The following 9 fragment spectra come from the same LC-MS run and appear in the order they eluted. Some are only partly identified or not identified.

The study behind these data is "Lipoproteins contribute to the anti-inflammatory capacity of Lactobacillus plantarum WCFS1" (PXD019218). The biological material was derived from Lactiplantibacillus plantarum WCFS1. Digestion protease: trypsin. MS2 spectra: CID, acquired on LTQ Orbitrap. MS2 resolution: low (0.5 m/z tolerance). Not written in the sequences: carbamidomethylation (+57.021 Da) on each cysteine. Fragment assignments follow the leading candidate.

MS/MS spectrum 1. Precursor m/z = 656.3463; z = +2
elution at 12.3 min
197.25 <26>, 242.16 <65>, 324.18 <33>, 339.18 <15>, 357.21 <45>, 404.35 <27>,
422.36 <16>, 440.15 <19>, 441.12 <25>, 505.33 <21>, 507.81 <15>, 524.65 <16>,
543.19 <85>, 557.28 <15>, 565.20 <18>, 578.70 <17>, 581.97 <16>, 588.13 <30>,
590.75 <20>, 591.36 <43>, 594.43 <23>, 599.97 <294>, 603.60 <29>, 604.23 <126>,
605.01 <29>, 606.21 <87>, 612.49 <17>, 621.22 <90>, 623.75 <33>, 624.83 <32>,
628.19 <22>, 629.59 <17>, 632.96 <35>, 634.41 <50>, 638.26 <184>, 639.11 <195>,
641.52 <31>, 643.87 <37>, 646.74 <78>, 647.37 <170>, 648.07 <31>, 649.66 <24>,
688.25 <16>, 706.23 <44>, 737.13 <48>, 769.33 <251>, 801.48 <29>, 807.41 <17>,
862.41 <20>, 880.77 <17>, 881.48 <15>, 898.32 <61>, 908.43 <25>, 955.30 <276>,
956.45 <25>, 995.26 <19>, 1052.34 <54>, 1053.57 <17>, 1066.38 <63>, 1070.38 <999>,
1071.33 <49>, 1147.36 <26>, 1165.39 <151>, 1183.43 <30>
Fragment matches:
505.33	y5
606.21	y6
769.33	y7
898.32	y8
955.30	y9
1070.38	y10
599.97	y11++
242.16	b2
357.21	b3
543.19	b5
706.23	b6
908.43	b8
1066.38	b10
1165.39	b11
588.13	y6-H2O
1052.34	y10-H2O
688.25	b6-H2O
1147.36	b11-H2O
647.37	p-H2O++
956.45	y9 M+1
1071.33	y10 M+1
Proposed peptide: LKN[Deamidated]GEYTTSAVK (confidence 99%)
Mods: deamidation on N3
Theoretical neutral mass: 1310.6718 Da
Explained intensity: 64%
Cleavages seen: 10 of 11
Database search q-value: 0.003
From protein: Foldase protein PrsA 1 (prsA1, Q88X05)
Protein's organism: Lactiplantibacillus plantarum

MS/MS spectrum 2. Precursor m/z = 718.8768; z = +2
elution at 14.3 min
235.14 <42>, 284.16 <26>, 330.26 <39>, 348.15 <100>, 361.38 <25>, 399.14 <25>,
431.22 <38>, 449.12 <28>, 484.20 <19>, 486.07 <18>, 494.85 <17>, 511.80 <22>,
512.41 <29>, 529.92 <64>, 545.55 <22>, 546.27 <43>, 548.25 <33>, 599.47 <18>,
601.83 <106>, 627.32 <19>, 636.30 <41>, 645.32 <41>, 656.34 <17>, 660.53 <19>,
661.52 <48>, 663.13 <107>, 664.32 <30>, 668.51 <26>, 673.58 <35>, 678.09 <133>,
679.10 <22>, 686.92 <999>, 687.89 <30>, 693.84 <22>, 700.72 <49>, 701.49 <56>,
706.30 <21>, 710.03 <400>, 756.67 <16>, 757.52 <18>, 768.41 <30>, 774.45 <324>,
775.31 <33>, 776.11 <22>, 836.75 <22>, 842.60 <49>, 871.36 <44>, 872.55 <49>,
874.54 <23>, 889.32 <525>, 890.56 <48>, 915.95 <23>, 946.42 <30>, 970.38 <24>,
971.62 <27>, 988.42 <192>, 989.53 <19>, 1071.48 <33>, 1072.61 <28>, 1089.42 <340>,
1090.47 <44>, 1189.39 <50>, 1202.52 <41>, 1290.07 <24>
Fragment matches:
546.27	y5
889.32	y8
988.42	y9
1089.42	y10
1202.52	y11
601.83	y11++
235.14	b2
348.15	b3
449.12	b4
548.25	b5
1189.39	b11
871.36	y8-H2O
970.38	y9-H2O
1071.48	y10-H2O
431.22	b4-H2O
710.03	p-H2O++
989.53	y9 M+1
1072.61	y10-H2O M+1
1090.47	y10 M+1
Proposed peptide: M[Oxidation]SITVNNN[Deamidated]GKITK (confidence 50%); else M[Oxidation]SITVN[Deamidated]NNGKITK (confidence 45%)
The peaks do not settle the modification site.
From protein: Lipoprotein, FMN-binding protein (lp_1070, F9UMN8)
Protein's organism: Lactiplantibacillus plantarum

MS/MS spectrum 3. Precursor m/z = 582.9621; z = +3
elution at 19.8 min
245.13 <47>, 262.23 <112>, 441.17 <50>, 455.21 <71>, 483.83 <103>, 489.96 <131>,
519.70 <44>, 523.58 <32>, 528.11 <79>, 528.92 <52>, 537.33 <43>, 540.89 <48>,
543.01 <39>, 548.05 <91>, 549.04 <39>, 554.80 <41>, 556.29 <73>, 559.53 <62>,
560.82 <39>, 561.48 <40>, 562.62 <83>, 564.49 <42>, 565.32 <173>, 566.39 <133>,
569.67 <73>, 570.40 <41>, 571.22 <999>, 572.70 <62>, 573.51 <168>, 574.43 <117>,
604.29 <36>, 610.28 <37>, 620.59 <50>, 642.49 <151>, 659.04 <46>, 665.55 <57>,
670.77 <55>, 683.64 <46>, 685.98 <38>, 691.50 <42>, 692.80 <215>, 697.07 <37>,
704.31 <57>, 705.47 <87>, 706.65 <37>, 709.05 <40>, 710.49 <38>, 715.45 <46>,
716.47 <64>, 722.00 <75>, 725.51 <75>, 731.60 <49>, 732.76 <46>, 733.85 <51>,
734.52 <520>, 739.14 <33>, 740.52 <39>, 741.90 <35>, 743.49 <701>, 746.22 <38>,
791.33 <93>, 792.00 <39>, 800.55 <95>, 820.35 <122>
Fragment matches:
820.35	y7
642.49	y11++
692.80	y12++
743.49	y13++
800.55	y14++
262.23	b2
734.52	y13-H2O++
Proposed peptide: FNTTINHVETTNN[Deamidated]IK (confidence 50%); else FNTTINHVETTN[Deamidated]NIK (confidence 45%)
The peaks do not settle the modification site.
From protein: Extracellular transglycosylase, with LysM peptidoglycan binding domain (lp_3014, F9USE1)
Protein's organism: Lactiplantibacillus plantarum

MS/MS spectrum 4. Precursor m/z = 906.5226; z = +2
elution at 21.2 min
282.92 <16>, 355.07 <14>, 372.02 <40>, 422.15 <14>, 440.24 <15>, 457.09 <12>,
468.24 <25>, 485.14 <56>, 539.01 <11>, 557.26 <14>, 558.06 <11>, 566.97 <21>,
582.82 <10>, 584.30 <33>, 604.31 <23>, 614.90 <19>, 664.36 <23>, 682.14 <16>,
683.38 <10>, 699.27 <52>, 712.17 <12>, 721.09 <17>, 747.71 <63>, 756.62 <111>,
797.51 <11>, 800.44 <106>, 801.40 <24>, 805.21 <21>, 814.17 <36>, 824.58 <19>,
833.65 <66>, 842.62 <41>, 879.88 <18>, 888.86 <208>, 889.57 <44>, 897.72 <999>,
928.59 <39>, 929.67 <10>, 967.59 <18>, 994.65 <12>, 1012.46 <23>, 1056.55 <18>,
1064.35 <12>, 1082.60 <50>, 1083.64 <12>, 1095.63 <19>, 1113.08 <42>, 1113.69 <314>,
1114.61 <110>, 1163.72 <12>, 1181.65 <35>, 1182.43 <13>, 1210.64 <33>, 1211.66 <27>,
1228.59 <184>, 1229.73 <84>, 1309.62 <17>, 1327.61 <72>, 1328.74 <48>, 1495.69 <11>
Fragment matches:
604.31	y6
800.44	y8
928.59	y9
1113.69	y11
1228.59	y12
1327.61	y13
664.36	y13++
756.62	y15++
814.17	y16++
372.02	b4
485.14	b5
584.30	b6
699.27	b7
1012.46	b10
833.65	b17++
1210.64	y12-H2O
468.24	b5-NH3
897.72	p-H2O++
801.40	y8 M+1
929.67	y9 M+1
1114.61	y11 M+1
1229.73	y12 M+1
1328.74	y13 M+1
Proposed peptide: NADAIVN[Deamidated]GKKPVSSLGIK (confidence 99%)
Mods: deamidation on N7
Theoretical neutral mass: 1811.0153 Da
Explained intensity: 73%
Cleavages seen: 10 of 17
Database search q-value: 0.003
From protein: Oligopeptide ABC transporter, substrate binding protein (oppA, F9UN51)
Protein's organism: Lactiplantibacillus plantarum

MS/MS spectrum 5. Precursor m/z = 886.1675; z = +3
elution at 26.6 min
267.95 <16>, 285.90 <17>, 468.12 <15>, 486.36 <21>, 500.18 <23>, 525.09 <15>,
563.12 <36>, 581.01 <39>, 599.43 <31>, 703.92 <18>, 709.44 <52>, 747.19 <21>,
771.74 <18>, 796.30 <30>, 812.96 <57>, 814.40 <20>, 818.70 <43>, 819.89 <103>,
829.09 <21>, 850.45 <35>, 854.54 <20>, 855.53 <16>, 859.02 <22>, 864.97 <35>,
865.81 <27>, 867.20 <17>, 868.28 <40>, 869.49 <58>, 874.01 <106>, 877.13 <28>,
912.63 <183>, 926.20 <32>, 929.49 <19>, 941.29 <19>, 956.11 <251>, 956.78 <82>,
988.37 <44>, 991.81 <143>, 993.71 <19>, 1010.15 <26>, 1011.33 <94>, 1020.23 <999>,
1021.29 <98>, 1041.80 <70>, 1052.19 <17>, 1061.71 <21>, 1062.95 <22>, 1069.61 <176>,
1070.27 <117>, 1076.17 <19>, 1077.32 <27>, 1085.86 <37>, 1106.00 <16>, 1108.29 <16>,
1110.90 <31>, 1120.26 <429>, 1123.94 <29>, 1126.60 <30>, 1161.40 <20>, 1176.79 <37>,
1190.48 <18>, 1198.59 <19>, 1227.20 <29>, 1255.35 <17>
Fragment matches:
486.36	y4
850.45	y7
819.89	y14++
912.63	y16++
956.11	y17++
991.81	y18++
1020.23	y19++
1069.61	y20++
1120.26	y21++
1176.79	y22++
1227.20	y23++
1085.86	b21++
1011.33	y19-H2O++
500.18	b5-H2O
599.43	b6-H2O
Proposed peptide: TTTITVGASSVPHAQILKHVQPELK as its M+1 isotope (confidence 99%)
Mods: none
Theoretical neutral mass: 2654.4755 Da
Explained intensity: 62%
Cleavages seen: 11 of 24
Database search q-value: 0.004
From protein: Lipoprotein (lp_2350, F9UQQ2)
Protein's organism: Lactiplantibacillus plantarum

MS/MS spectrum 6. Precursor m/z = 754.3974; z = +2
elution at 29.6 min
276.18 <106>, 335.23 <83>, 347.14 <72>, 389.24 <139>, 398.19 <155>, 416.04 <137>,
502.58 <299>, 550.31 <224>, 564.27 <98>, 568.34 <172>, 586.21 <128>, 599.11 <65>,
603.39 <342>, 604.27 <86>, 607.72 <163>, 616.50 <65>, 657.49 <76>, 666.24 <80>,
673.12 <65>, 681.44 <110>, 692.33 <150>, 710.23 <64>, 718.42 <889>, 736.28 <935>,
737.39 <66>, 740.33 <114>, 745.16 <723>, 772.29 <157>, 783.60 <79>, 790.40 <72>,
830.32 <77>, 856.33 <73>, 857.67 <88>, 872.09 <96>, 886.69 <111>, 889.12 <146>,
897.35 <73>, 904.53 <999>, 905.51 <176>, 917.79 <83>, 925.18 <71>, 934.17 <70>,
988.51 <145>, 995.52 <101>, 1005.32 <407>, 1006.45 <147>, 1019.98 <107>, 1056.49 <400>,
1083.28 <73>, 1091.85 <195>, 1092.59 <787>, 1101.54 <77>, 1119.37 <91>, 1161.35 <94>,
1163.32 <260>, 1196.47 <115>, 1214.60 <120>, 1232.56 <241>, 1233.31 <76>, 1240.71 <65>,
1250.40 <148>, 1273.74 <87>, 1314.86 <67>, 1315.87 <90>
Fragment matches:
276.18	y2
389.24	y3
502.58	y4
603.39	y5
718.42	y6
904.53	y7
1005.32	y8
1092.59	y9
1250.40	y11
416.04	b5
790.40	b8
1119.37	b11
1232.56	b12
398.19	b5-H2O
772.29	b8-H2O
1101.54	b11-H2O
1214.60	b12-H2O
586.21	b7-H2O or y5-NH3
988.51	b10-H2O or y8-NH3
745.16	p-H2O++
Proposed peptide: TGVSASTWN[Deamidated]TIITR (confidence 99%)
Mods: deamidation on N9
Theoretical neutral mass: 1506.7678 Da
Explained intensity: 52%
Cleavages seen: 9 of 13
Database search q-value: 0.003

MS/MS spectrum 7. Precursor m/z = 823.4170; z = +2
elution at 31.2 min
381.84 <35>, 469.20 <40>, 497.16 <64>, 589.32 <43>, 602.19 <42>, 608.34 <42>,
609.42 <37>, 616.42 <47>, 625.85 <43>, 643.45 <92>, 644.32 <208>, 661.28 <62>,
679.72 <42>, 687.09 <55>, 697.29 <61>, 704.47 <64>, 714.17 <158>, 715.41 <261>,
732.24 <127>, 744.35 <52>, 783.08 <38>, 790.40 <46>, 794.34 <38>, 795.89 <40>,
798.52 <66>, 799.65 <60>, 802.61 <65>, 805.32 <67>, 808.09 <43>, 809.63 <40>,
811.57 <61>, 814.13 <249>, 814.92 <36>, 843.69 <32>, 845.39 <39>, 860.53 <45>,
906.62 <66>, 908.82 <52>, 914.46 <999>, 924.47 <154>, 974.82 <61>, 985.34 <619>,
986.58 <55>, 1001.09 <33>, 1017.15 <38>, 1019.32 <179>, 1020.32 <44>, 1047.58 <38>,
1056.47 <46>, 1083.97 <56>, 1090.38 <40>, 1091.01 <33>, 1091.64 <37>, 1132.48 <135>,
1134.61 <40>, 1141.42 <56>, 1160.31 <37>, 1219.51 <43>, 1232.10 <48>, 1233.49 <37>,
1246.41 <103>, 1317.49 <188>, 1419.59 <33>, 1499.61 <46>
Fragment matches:
589.32	y5
914.46	y8
985.34	y9
1132.48	y10
1246.41	y11
1317.49	y12
744.35	y14++
661.28	b7
732.24	b8
1499.61	b15
497.16	b6-NH3
643.45	b7-H2O
644.32	b7-NH3
714.17	b8-H2O
924.47	b10-H2O
814.13	p-H2O++
Proposed peptide: SAGIANFAPLDEQNAK (confidence 99%)
Mods: none
Theoretical neutral mass: 1644.8107 Da
Explained intensity: 56%
Cleavages seen: 8 of 15
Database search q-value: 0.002
From protein: Adherence protein, chitin-binding domain (lp_1697, F9UP60)
Protein's organism: Lactiplantibacillus plantarum

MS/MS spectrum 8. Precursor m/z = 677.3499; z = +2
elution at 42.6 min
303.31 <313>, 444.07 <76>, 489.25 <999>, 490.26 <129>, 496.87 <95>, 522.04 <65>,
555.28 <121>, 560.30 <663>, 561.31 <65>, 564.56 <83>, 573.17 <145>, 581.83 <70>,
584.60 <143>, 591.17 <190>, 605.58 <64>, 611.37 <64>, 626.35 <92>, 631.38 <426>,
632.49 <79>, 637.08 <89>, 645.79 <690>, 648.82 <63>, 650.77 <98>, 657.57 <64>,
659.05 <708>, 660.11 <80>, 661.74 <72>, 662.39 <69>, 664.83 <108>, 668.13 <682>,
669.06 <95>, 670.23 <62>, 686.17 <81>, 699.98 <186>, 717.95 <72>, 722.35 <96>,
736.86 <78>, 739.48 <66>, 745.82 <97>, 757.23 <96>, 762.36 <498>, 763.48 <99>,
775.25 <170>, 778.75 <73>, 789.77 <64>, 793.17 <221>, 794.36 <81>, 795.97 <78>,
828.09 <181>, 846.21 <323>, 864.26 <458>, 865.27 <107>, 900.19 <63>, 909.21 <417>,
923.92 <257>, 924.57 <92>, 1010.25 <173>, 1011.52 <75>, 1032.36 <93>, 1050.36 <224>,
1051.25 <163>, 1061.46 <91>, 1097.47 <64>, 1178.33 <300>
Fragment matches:
303.31	y2
489.25	y3
560.30	y4
631.38	y5
762.36	y6
909.21	y7
1010.25	y8
1097.47	y9
605.58	y10++
444.07	b5
591.17	b6
722.35	b7
793.17	b8
864.26	b9
1050.36	b10
1178.33	b11
573.17	b6-H2O
775.25	b8-H2O
846.21	b9-H2O
1032.36	b10-H2O
668.13	p-H2O++
490.26	y3 M+1
561.31	y4 M+1
632.49	y5 M+1
763.48	y6 M+1
794.36	b8 M+1
865.27	b9 M+1
1051.25	b10 M+1
Proposed peptide: AALSTFMAAWQR as its M+1 isotope (confidence 99%)
Mods: none
Theoretical neutral mass: 1351.6707 Da
Explained intensity: 61%
Cleavages seen: 10 of 11
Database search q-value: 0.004
From protein: Extracellular lipoprotein (lp_0932, F9UMD1)
Protein's organism: Lactiplantibacillus plantarum

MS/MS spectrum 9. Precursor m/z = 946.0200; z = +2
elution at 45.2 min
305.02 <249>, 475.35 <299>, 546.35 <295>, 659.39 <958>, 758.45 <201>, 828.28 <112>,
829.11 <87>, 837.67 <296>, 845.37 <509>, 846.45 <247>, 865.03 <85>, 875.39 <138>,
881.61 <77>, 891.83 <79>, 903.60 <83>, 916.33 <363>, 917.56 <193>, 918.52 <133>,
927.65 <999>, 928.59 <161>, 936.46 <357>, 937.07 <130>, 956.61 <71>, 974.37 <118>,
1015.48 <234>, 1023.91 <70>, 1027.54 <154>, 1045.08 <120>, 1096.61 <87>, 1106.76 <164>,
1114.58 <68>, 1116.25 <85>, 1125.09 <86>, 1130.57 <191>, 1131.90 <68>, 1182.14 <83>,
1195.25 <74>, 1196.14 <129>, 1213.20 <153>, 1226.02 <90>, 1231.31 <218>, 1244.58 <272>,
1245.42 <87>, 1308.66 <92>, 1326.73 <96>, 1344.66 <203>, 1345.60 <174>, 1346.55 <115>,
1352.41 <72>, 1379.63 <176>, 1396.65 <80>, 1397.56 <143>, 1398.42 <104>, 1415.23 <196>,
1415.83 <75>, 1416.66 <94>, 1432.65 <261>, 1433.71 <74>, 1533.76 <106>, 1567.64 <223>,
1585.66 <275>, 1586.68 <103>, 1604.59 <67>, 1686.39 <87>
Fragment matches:
305.02	y3
475.35	y5
546.35	y6
659.39	y7
758.45	y8
845.37	y9
916.33	y10
1015.48	y11
1130.57	y12
1244.58	y13
1432.65	y15
1533.76	y16
1604.59	y17
875.39	b9
974.37	b10
1344.66	b14
1585.66	b17
828.28	y9-NH3
1027.54	b11-H2O
1114.58	b12-H2O
1397.56	b15-H2O
1567.64	b17-H2O
936.46	p-H2O++
846.45	y9 M+1
1245.42	y13 M+1
1398.42	b15-H2O M+1
1433.71	y15 M+1
1586.68	b17 M+1
Proposed peptide: VVSATSTNDVASVLAGLTGK as its M+1 isotope (confidence 99%)
Mods: none
Theoretical neutral mass: 1889.0106 Da
Explained intensity: 56%
Cleavages seen: 13 of 19
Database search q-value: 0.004
From protein: ABC transporter, substrate binding protein (lp_2974, F9USA6)
Protein's organism: Lactiplantibacillus plantarum